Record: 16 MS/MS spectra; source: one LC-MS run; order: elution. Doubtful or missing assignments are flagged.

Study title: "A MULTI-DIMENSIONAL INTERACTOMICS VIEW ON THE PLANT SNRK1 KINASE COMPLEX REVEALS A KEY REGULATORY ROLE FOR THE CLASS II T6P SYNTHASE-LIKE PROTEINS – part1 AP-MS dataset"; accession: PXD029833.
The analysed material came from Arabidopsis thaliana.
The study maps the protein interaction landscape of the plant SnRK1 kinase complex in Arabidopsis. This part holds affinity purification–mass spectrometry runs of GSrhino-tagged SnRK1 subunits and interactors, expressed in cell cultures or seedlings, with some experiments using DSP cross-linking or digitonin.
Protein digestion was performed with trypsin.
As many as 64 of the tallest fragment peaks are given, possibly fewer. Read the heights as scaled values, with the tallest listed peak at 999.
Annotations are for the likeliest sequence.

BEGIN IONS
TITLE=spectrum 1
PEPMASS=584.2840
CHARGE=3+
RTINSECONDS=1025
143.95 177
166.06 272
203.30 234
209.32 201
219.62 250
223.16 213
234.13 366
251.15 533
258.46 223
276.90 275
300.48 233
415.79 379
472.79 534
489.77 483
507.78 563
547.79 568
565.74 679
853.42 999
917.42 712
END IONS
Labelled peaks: -
Likeliest peptide: none found

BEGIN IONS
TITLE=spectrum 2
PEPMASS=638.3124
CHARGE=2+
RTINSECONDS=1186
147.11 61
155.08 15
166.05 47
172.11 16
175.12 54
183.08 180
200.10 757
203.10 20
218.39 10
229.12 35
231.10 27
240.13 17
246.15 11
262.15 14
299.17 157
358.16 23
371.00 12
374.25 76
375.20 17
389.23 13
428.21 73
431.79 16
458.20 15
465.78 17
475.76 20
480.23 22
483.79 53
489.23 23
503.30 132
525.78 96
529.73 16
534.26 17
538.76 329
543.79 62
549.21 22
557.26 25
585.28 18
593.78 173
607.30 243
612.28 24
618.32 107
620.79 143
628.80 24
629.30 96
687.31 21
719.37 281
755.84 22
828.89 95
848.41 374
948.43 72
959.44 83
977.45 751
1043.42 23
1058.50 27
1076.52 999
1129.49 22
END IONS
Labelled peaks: 147.11 y1, 374.25 y3, 503.30 y4, 618.32 y5, 719.37 y6, 848.41 y7, 977.45 y8, 489.23 y8^2, 1076.52 y9, 538.76 y9^2, 200.10 b2, 299.17 b3, 428.21 b4, 557.26 b5, 959.44 y8-18, 480.23 y8-18^2, 1058.50 y9-18, 593.78 y10-18^2, 183.08 b2-17, 172.11 a2, 629.30 precursor-18^2, 203.10 int. ET-28, 229.12 int. VE, 231.10 int. ET, 358.16 int. VEE
Likeliest peptide: AQVEETDEARK
Estimated confidence: 99%
Competing matches: -

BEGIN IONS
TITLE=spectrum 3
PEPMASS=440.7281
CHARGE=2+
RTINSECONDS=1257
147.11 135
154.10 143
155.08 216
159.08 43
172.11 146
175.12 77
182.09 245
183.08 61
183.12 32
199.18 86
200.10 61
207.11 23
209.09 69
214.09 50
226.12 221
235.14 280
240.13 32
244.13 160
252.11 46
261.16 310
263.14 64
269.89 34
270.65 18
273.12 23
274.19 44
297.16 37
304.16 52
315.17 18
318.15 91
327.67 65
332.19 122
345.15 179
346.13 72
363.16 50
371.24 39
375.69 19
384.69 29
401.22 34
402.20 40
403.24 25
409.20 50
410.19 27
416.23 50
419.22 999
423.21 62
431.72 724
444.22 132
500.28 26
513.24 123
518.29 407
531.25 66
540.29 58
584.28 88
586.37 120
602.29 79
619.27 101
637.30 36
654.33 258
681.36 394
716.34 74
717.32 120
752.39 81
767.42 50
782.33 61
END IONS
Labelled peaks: 175.12 y1, 304.16 y2, 518.29 y4, 681.36 y5, 752.39 y6, 200.10 b2, 363.16 b3, 500.28 y4-18, 182.09 b2-18, 183.08 b2-17, 345.15 b3-18, 172.11 a2, 431.72 precursor-18^2
Likeliest peptide: QAYLTER
Estimated confidence: 80%
Competing matches: none of these, probability 20%

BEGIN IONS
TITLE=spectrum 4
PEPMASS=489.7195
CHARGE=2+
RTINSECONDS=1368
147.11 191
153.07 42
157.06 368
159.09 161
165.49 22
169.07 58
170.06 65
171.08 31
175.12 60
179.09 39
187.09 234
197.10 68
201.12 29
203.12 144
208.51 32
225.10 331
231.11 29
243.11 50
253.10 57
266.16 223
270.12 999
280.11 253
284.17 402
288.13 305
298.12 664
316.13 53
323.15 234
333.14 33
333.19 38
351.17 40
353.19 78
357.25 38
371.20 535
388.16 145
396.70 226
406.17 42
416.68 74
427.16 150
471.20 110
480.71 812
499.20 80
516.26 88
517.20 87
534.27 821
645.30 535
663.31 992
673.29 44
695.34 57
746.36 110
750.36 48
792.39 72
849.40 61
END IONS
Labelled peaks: 147.11 y1, 284.17 y2, 371.20 y3, 534.27 y4, 663.31 y5, 316.13 b2, 266.16 y2-18, 353.19 y3-18, 516.26 y4-18, 645.30 y5-18, 323.15 y5-18^2, 416.68 y6-17^2, 298.12 b2-18, 427.16 b3-18, 288.13 a2, 480.71 precursor-18^2, 197.10 int. SH-28, 225.10 int. SH, 388.16 int. YSH, 517.20 int. EYSH, 159.09 W immonium
Likeliest peptide: EWEYSHK
Estimated confidence: 99%
Competing matches: -

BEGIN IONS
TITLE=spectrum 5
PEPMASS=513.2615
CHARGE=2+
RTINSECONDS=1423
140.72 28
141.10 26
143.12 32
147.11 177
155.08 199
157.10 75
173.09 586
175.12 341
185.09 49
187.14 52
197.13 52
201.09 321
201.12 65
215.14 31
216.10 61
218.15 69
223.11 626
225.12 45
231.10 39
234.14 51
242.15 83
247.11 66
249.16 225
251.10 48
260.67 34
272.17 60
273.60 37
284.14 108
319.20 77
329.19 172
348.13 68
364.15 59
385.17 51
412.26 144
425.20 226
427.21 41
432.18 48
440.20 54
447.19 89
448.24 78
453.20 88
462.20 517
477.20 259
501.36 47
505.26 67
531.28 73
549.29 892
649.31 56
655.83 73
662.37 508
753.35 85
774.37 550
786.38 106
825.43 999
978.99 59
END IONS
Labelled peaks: 147.11 y1, 218.15 y2, 319.20 y3, 448.24 y4, 549.29 y5, 662.37 y6, 825.43 y7, 201.09 b2, 364.15 b3, 201.12 y2-17, 531.28 y5-18, 173.09 a2, 187.14 int. IT-28, 197.13 int. IT-18, 215.14 int. IT, 231.10 int. TE
Likeliest peptide: AEYITETAK
Estimated confidence: 99%
Competing matches: -

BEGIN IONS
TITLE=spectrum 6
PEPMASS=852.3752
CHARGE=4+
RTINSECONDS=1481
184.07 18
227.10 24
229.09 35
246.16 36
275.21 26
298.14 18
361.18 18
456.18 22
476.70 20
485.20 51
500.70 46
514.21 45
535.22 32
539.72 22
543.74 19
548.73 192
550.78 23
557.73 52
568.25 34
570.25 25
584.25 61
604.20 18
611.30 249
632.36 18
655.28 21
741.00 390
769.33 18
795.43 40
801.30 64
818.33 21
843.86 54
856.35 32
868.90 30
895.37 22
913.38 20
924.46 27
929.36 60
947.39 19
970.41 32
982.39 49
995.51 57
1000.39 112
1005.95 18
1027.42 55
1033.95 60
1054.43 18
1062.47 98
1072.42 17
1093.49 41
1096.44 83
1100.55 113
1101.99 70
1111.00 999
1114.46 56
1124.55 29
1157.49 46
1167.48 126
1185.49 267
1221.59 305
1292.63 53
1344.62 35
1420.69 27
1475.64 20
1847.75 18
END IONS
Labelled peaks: -
Likeliest peptide: no reliable match

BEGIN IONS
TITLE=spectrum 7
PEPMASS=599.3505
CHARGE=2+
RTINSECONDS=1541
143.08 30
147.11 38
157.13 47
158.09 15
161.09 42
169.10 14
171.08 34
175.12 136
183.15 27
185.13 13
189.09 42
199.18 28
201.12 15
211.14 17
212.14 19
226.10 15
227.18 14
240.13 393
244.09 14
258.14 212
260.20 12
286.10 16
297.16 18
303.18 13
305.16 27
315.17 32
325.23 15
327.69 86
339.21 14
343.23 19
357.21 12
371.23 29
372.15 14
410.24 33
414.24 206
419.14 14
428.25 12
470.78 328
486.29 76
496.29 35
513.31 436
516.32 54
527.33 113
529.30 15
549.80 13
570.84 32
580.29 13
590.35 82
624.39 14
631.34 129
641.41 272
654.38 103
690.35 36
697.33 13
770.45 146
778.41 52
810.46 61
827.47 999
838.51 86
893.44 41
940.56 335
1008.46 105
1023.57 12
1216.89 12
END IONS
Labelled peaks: 175.12 y1, 303.18 y2, 513.31 y4, 641.41 y5, 770.45 y6, 827.47 y7, 414.24 y7^2, 940.56 y8, 470.78 y8^2, 527.33 y9^2, 570.84 y10^2, 258.14 b3, 371.23 b4, 428.25 b5, 1023.57 b10, 158.09 y1-17, 624.39 y5-17, 240.13 b3-18, 410.24 b5-18, 343.23 a4, 183.15 int. PL-28, 199.18 int. LL-28, 201.12 int. SL, 211.14 int. PL, 227.18 int. LL, 297.16 int. GEK-18, 315.17 int. GEK
Likeliest peptide: GSLLGEKPLQR
Estimated confidence: 99%
Competing matches: -

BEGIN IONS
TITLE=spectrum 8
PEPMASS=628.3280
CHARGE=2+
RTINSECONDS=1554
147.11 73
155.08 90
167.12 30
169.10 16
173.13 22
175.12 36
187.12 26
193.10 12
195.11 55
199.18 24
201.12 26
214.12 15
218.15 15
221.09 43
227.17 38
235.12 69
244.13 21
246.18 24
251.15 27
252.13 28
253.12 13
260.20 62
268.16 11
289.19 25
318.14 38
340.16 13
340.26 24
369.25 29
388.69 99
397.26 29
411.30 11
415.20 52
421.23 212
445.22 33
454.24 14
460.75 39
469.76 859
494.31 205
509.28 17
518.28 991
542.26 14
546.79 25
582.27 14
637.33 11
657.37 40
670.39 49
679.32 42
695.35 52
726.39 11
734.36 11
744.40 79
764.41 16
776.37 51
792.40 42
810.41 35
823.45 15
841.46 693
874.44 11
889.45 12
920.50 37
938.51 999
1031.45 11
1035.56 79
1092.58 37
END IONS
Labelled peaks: 147.11 y1, 260.20 y2, 397.26 y3, 494.31 y4, 657.37 y5, 744.40 y6, 841.46 y7, 421.23 y7^2, 938.51 y8, 469.76 y8^2, 1035.56 y9, 518.28 y9^2, 1092.58 y10, 546.79 y10^2, 221.09 b2, 318.14 b3, 415.20 b4, 726.39 y6-18, 823.45 y7-18, 920.50 y8-18, 460.75 y8-18^2, 509.28 y9-18^2, 193.10 a2, 155.08 int. GP, 167.12 int. PP-28, 195.11 int. PP, 235.12 int. PH, 542.26 int. PPPSY, 582.27 int. PSYPH, 679.32 int. PPSYPH, 695.35 int. PSYPHL
Likeliest peptide: YGPPPSYPHLK
Estimated confidence: 99%
Competing matches: -

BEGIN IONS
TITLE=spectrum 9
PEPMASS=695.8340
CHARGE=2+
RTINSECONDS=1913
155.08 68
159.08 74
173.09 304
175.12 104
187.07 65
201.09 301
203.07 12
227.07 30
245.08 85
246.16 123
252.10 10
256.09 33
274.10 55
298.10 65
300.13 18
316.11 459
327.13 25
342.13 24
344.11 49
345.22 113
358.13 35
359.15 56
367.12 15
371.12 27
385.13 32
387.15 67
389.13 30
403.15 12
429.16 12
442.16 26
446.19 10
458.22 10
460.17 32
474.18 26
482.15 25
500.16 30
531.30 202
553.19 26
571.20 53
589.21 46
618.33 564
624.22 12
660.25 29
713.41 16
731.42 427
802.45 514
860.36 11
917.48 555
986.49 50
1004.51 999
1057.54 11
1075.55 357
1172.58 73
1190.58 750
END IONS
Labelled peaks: 175.12 y1, 246.16 y2, 345.22 y3, 531.30 y4, 618.33 y5, 731.42 y6, 802.45 y7, 917.48 y8, 1004.51 y9, 1075.55 y10, 1190.58 y11, 201.09 b2, 316.11 b3, 387.15 b4, 474.18 b5, 589.21 b6, 860.36 b9, 986.49 y9-18, 1057.54 y10-18, 298.10 b3-18, 571.20 b6-18, 173.09 a2, 359.15 a4, 446.19 a5, 187.07 int. DA, 203.07 int. SD, 227.07 int. ED-18, 245.08 int. ED, 389.13 int. DASD, 403.15 int. EDAS
Likeliest peptide: AEDASDALSWVAR
Estimated confidence: 99%
Competing matches: -

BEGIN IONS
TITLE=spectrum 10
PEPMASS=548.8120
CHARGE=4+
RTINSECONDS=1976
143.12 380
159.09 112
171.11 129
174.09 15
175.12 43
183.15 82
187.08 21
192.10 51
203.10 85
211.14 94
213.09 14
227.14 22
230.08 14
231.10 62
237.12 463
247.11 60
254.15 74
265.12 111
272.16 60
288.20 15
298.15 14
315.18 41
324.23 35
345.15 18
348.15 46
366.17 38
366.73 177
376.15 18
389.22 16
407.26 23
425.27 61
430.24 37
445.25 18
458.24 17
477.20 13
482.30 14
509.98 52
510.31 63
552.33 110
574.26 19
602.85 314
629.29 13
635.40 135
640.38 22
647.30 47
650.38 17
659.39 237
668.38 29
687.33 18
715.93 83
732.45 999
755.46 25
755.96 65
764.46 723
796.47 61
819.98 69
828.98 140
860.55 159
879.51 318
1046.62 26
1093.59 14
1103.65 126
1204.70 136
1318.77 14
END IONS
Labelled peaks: 175.12 y1, 288.20 y2, 635.40 y5, 732.45 y6, 366.73 y6^2, 860.55 y7, 1046.62 y8, 1103.65 y9, 552.33 y9^2, 1204.70 y10, 602.85 y10^2, 659.39 y11^2, 715.93 y12^2, 764.46 y13^2, 509.98 y13^3, 828.98 y14^2, 879.51 y15^2, 171.11 b2, 272.16 b3, 755.46 y13-18^2, 819.98 y14-18^2, 254.15 b3-18, 647.30 b6-18, 143.12 a2, 183.15 int. PL-28, 203.10 int. TE-28, 211.14 int. PL, 213.09 int. TE-18, 231.10 int. TE, 237.12 int. TY-28, 247.11 int. TY-18, 265.12 int. TY, 315.18 int. WK, 324.23 int. PLL, 345.15 int. TGW, 348.15 int. TYT-18, 366.17 int. TYT, 445.25 int. PPLH, 458.24 int. LTGW, 482.30 int. PLLTG, 668.38 int. PLLTGW, 159.09 W immonium, 510.31 y13^3 M+1
Likeliest peptide: GITYTEPLLTGWKPPLHIR
Estimated confidence: 99%
Competing matches: -

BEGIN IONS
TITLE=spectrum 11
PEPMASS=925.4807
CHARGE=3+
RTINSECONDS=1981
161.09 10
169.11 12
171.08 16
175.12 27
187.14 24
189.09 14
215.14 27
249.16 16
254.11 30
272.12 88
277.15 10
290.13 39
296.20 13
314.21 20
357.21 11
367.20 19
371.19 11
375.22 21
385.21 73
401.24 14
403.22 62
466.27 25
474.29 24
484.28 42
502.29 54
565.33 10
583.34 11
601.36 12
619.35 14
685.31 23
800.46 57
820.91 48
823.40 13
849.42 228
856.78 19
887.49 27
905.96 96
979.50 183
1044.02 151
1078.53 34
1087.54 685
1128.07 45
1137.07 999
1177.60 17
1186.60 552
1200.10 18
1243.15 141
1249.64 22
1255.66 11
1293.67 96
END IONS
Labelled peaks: -
Likeliest peptide: no reliable match

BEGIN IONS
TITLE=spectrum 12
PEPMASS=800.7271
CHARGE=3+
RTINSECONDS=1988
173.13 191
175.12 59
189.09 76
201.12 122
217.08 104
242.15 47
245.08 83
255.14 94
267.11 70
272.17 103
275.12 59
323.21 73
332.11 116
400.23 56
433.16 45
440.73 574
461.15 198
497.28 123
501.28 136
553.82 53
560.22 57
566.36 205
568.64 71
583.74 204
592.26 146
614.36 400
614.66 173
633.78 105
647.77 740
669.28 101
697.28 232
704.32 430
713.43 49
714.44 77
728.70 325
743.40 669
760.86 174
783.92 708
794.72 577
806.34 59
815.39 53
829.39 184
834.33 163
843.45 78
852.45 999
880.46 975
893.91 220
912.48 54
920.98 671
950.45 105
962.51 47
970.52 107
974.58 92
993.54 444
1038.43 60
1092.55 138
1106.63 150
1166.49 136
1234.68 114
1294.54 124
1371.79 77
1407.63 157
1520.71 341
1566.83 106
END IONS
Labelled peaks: -
Likeliest peptide: unidentified

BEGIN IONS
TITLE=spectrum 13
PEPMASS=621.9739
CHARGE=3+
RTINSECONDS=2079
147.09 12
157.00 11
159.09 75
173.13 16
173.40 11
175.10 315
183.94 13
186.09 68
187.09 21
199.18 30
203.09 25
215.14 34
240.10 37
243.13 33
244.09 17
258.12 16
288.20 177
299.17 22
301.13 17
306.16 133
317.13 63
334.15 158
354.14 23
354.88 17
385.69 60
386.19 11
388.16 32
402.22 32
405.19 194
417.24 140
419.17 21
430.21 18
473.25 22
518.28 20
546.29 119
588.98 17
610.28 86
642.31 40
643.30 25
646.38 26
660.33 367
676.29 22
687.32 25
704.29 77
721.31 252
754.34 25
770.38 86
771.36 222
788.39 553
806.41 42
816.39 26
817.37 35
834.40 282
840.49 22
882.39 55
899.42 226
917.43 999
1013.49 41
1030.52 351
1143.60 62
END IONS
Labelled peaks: 288.20 y2, 417.24 y3, 546.29 y4, 660.33 y5, 788.39 y6, 917.43 y7, 1030.52 y8, 1143.60 y9, 334.15 b2, 405.19 b3, 721.31 b6, 834.40 b7, 643.30 y5-17, 770.38 y6-18, 771.36 y6-17, 385.69 y6-18^2, 386.19 y6-17^2, 899.42 y7-18, 1013.49 y8-17, 816.39 b7-18, 817.37 b7-17, 306.16 a2, 186.09 int. GQ, 203.09 int. AM, 215.14 int. LE-28, 243.13 int. LE, 244.09 int. NE, 258.12 int. WA, 299.17 int. GQL, 317.13 int. MGQ, 388.16 int. AMGQ, 430.21 int. MGQL, 159.09 W immonium
Likeliest peptide: FWAMGQLLEQNEELR
Estimated confidence: 99%
Competing matches: -

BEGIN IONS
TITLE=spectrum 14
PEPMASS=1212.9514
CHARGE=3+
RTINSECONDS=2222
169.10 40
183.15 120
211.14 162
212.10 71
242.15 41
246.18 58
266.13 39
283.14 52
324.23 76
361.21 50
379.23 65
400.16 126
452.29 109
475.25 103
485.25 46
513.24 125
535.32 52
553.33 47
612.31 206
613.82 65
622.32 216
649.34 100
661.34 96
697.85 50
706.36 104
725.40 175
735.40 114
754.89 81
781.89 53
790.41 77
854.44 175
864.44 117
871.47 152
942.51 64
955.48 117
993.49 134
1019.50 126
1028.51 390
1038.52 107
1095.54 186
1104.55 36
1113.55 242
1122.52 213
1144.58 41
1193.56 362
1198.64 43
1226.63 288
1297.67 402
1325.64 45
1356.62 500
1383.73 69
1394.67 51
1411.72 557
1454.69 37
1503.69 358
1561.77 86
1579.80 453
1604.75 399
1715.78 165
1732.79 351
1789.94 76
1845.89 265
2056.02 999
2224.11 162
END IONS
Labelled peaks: -
Likeliest peptide: unassigned

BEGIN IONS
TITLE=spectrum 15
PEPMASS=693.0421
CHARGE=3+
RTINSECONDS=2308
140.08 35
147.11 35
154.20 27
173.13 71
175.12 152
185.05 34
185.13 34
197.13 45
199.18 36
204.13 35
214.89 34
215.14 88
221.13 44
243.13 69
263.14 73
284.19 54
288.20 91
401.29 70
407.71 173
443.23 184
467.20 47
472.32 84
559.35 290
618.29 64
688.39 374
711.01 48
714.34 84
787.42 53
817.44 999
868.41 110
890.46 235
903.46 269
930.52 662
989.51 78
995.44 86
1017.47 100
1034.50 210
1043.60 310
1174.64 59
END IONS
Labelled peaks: 175.12 y1, 288.20 y2, 401.29 y3, 472.32 y4, 559.35 y5, 688.39 y6, 817.44 y7, 930.52 y8, 1043.60 y9, 1174.64 y10, 787.42 y14^2, 618.29 b5, 903.46 b8, 1034.50 b9, 714.34 b6-17, 1017.47 b9-17, 185.13 int. AL, 197.13 int. IT-18, 215.14 int. IT, 243.13 int. LE
Likeliest peptide: QLFDNITAMLLEESALLR
Estimated confidence: 90%
Competing matches: -

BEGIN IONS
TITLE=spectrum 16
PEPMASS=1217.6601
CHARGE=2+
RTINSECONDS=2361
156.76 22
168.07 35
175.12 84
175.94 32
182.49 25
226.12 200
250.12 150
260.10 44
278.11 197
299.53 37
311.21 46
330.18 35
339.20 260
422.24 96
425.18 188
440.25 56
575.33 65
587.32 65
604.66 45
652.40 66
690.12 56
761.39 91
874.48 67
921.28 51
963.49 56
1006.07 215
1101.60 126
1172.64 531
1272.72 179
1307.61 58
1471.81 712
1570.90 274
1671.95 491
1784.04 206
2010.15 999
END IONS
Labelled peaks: 175.12 y1, 575.33 y4, 761.39 y6, 874.48 y7, 1101.60 y9, 1172.64 y10, 1471.81 y13, 1570.90 y14, 1671.95 y15, 2010.15 y18, 278.11 b2, 425.18 b3, 963.49 b8, 260.10 b2-18, 250.12 a2, 226.12 int. PQ, 339.20 int. PQL, 440.25 int. PQLT, 652.40 int. PQLTVL
Likeliest peptide: NYFPQLTVLSVANLLGETIWR
Estimated confidence: 99%
Competing matches: -